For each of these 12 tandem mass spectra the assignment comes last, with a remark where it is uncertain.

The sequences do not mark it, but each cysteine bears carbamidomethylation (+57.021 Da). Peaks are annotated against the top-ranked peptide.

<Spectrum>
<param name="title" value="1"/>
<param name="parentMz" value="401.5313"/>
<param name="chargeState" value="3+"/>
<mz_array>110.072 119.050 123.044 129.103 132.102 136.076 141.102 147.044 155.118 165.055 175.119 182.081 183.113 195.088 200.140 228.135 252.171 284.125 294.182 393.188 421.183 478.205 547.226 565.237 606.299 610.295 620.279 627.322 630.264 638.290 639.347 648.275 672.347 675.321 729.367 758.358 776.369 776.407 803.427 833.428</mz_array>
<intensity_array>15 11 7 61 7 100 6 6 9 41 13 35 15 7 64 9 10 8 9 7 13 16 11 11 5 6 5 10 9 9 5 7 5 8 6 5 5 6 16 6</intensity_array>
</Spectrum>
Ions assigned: none
Peptide call: no confident match

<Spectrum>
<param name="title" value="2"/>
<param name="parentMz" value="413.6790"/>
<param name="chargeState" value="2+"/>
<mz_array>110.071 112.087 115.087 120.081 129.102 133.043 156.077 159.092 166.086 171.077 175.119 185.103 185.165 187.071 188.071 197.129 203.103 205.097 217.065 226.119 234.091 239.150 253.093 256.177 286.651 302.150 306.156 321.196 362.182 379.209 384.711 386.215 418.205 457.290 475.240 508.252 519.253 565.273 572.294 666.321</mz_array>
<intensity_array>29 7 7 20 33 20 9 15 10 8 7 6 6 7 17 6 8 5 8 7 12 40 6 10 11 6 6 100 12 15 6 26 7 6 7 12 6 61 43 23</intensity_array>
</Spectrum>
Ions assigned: y1 +F = 166.086; y3 +RG = 379.209; y4 +E = 508.252; y5 +G = 565.273; y6 +T = 666.321; y2-H2O = 205.097; y3-NH3 = 362.182; a1 = 133.043; a2 = 234.091; imm(R-NH3) = 112.087; imm(F) = 120.081
Peptide call: CTGERGF
Est. probability: 98%

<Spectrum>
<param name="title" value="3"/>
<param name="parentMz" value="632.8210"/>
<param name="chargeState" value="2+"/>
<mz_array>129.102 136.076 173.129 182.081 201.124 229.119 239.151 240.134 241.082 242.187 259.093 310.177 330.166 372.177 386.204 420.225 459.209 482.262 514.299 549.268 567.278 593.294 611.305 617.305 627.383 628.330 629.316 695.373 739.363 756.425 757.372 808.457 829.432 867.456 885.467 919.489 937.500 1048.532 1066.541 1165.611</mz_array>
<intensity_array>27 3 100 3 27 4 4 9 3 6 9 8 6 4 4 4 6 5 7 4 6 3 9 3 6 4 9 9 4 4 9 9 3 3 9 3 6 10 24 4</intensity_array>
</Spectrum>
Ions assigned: none
Peptide call: unassigned

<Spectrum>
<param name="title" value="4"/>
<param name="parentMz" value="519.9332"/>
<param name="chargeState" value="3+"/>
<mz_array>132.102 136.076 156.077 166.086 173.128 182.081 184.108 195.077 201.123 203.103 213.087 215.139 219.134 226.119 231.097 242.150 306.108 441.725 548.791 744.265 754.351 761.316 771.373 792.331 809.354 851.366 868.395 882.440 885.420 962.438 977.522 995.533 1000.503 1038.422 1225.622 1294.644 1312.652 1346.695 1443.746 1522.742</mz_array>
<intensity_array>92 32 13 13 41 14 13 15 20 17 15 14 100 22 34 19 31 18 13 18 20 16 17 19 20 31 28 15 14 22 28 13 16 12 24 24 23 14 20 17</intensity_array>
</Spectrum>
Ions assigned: y1 +L = 132.102; y2 +S = 219.134; y11 = 1346.695; y12 +P = 1443.746; b7 = 868.395; y2-H2O = 201.123; b2-NH3 = 195.077; b7-NH3 = 851.366; a2 = 184.108; int PQERNE = 754.351
Peptide call: NPQERNEKLTESL
Est. probability: 90%

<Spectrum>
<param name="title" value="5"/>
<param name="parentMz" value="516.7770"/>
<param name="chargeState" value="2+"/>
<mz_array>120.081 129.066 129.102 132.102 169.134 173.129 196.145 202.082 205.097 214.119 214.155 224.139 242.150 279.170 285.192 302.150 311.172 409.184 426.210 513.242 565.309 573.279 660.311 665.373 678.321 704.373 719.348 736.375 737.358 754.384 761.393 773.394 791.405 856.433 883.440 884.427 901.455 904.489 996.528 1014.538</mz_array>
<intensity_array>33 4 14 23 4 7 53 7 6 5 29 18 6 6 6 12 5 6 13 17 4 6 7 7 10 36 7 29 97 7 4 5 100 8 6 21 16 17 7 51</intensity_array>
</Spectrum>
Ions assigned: y1 +L = 132.102; y2 +F = 279.170; y6 = 704.373; y7 +S = 791.405; y8 +L = 904.489; b2 +QL = 242.150; b7 = 754.384; b8 +F = 901.455; y7-H2O = 773.394; b2-H2O = 224.139; b3-H2O = 311.172; b5-NH3 = 565.309; b7-H2O = 736.375; b7-NH3 = 737.358; b8-H2O = 883.440; b8-NH3 = 884.427; a2 = 214.155; int PRGD = 426.210; int PRGDF = 573.279; imm(F) = 120.081
Peptide call: QLSPRGDFL
Est. probability: 98%

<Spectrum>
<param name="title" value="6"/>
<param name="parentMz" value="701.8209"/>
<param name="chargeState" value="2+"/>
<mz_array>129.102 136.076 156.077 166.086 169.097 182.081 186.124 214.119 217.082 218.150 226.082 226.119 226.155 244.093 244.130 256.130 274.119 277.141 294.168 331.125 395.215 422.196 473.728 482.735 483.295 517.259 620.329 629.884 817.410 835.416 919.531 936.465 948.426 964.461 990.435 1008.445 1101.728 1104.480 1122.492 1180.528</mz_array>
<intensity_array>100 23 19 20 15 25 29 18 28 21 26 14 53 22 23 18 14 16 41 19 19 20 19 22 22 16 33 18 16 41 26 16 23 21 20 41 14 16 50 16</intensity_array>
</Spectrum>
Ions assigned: y1 +F = 166.086; b2 +HR = 294.168; b3 +T = 395.215; b5 +PQ = 620.329; b7 +TN = 835.416; b8 +E = 964.461; b8^2 = 482.735; b10 +TD = 1180.528; b2-NH3 = 277.141; b7-H2O = 817.410; b8-H2O^2 = 473.728; a8 = 936.465
Peptide call: HRTPQTNETDGF
Est. probability: 98%

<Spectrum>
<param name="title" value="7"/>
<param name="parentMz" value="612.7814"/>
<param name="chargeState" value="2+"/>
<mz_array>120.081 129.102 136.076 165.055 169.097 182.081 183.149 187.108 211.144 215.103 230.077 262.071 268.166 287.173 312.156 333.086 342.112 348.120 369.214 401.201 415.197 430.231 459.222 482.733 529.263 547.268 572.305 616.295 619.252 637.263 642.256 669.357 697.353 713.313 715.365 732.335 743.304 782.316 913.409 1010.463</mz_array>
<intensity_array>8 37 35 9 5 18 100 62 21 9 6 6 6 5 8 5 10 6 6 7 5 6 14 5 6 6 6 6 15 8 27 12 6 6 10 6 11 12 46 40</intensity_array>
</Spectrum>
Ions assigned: y1 +Y = 182.081; y2 +C = 342.112; y5 +KGD = 642.256; y6 +T = 743.304; y8 +IG = 913.409; y9 +P = 1010.463; b2 +DV = 215.103; b3 +P = 312.156; y7-H2O = 782.316; a2 = 187.108; int PI-CO = 183.149; int PI = 211.144; int PIG = 268.166; int GTK = 287.173; int GDC = 333.086; int PIGT = 369.214; imm(Y) = 136.076
Peptide call: DVPIGTKGDCY
Est. probability: 95%

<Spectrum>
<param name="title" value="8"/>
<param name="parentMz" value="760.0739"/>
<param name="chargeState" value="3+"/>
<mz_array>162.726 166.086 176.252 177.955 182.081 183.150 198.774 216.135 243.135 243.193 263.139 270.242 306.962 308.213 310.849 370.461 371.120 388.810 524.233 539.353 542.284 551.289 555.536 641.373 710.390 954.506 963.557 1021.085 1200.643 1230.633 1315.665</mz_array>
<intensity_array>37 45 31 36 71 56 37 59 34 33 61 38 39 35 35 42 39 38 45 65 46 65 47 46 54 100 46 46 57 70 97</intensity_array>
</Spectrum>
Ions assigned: y1 +Y = 182.081; y9 = 963.557; b5 = 641.373; b8 +PSE = 954.506; b9^2 +F = 551.289; b10 +V = 1200.643; b11 +D = 1315.665; b9-H2O^2 = 542.284; int PISKI = 539.353
Peptide call: EKIRNPSEFVDPISKIVSGY
Est. probability: 90%

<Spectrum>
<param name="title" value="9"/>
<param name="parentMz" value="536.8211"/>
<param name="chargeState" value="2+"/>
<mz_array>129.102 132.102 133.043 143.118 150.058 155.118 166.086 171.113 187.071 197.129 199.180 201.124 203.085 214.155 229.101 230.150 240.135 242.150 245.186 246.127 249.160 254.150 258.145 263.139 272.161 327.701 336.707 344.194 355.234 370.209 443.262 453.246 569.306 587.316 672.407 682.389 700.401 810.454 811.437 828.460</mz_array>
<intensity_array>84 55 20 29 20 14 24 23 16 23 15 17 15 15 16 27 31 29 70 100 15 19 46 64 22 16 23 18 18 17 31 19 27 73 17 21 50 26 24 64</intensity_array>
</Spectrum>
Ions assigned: y1 +L = 132.102; y2 +L = 245.186; b2 +TK = 230.150; b3 +N = 344.194; b4 +V = 443.262; b6 +GS = 587.316; b7 +I = 700.401; b8 +Q = 828.460; y3-H2O = 355.234; b6-H2O = 569.306; b7-H2O = 682.389; b8-H2O = 810.454; b8-NH3 = 811.437; a7 = 672.407; int GSI-H2O = 240.135; int GSI = 258.145
Peptide call: TKNVGSIQLL
Est. probability: 99%

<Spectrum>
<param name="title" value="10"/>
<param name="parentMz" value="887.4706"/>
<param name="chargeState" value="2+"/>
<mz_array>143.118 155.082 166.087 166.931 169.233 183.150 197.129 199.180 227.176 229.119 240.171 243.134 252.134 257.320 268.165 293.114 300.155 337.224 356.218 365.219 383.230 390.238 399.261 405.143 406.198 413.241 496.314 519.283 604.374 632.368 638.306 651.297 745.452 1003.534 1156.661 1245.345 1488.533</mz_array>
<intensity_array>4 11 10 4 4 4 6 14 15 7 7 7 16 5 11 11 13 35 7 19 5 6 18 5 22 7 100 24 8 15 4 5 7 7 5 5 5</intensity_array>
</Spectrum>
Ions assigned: y4 = 399.261; y5 +P = 496.314; b2 +II = 227.176; b3 +Y = 390.238; b4 +E = 519.283; b5 +L = 632.368; b6 +L = 745.452; b8 +EE = 1003.534; a2 = 199.180; a5 = 604.374; int PG = 155.082; int EL = 243.134; int PPG = 252.134; int PGI = 268.165; int YE = 293.114; int ELL = 356.218; int PPGI = 365.219; int EAGM(+15.99) = 405.143; int IYE = 406.198
Peptide call: IIYELLEEAGM(+15.99)PPGIL
Est. probability: 99%

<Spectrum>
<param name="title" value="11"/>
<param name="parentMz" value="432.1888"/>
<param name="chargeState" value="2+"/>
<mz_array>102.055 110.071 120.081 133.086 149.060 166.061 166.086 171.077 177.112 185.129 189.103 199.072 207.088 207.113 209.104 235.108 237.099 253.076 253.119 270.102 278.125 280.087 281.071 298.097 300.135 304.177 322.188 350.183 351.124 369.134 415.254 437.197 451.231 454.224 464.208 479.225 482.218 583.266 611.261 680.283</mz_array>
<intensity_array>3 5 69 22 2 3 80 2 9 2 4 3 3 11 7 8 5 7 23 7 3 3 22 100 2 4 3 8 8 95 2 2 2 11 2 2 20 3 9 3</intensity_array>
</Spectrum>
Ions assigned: y1 +F = 166.086; y2 +S = 253.119; b2 +CH = 298.097; b3 +A = 369.134; b4 +L = 482.218; b5 +E = 611.261; y2-H2O = 235.108; b2-H2O = 280.087; b3-H2O = 351.124; b4-H2O = 464.208; b6-H2O = 680.283; a2 = 270.102; a4 = 454.224; a5 = 583.266; int AL = 185.129; int HA = 209.104; int HAL = 322.188; int HALE = 451.231; imm(E) = 102.055; imm(H) = 110.071; imm(F) = 120.081
Peptide call: CHALESF
Est. probability: 90%

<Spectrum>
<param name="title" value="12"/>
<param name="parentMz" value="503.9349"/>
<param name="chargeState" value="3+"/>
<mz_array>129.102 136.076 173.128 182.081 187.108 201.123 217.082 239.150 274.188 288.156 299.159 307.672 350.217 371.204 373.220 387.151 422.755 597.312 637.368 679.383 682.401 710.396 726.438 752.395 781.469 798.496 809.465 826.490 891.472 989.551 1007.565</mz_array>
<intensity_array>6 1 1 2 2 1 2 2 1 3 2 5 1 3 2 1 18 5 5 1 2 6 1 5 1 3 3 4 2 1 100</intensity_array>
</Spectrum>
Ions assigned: none
Peptide call: not identified

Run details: Material from Caenorhabditis elegans was analysed. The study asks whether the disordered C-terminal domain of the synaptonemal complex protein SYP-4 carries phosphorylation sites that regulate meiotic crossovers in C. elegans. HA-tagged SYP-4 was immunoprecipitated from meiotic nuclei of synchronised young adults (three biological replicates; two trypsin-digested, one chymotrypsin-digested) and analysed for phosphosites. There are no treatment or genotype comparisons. For digestion, chymotrypsin was used.